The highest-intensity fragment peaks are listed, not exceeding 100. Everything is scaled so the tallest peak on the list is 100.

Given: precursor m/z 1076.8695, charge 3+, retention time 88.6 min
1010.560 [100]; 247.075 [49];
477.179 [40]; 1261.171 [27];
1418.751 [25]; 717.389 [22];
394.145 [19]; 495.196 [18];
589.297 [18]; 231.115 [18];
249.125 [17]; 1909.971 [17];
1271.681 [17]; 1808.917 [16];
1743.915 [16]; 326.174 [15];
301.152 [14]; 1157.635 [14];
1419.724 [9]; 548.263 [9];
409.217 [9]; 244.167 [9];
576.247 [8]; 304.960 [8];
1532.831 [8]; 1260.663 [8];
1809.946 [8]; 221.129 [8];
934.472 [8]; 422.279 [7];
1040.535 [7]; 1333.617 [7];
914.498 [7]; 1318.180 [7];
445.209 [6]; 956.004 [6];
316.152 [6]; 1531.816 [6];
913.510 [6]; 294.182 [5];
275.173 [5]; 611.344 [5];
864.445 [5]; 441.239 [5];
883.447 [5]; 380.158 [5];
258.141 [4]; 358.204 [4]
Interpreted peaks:
* 275.173 = y2
* 589.297 = y5
* 717.389 = y6
* 913.510 = y8
* 1010.560 = y9
* 1157.635 = y10
* 1271.681 = y11
* 1418.751 = y12
* 1531.816 = y13
* 1808.917 = y16
* 1909.971 = y17
* 1040.535 = y19++
* 1260.663 = y23++
* 1318.180 = y24++
* 247.075 = b2
* 394.145 = b3
* 495.196 = b4
* 258.141 = y2-NH3
* 477.179 = b4-H2O
* 576.247 = b5-H2O
* 221.129 = int(FT-CO)
* 231.115 = int(FT-H2O)
* 249.125 = int(FT)
* 294.182 = int(PPV)
* 316.152 = int(TVD)
* 326.174 = int(DPI)
* 422.279 = int(PPVK)
* 441.239 = int(PITE)
* 611.344 = int(PITEGI)
* 1532.831 = y13 13C
Best hit: DMFTVDPITEGITGGYLFNFPPVKGQEQK (prob. 99%)
PTMs: none
Formula: C148H222N34O45S
Calculated mass: 3227.5849 Da
Mass error: +0.5 ppm
Intensity explained: 76%
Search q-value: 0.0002
Measured neutral mass: 3227.587 Da
Order not shown by the fragments: D1-M2, P7-E10, G11-I12, G14-Y16, P22-V23, G25-E27, Q28-K29

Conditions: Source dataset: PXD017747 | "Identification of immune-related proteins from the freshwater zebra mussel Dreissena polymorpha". Taxonomy: Dreissena polymorpha. Enzyme: trypsin. MS/MS acquired on Q Exactive HF.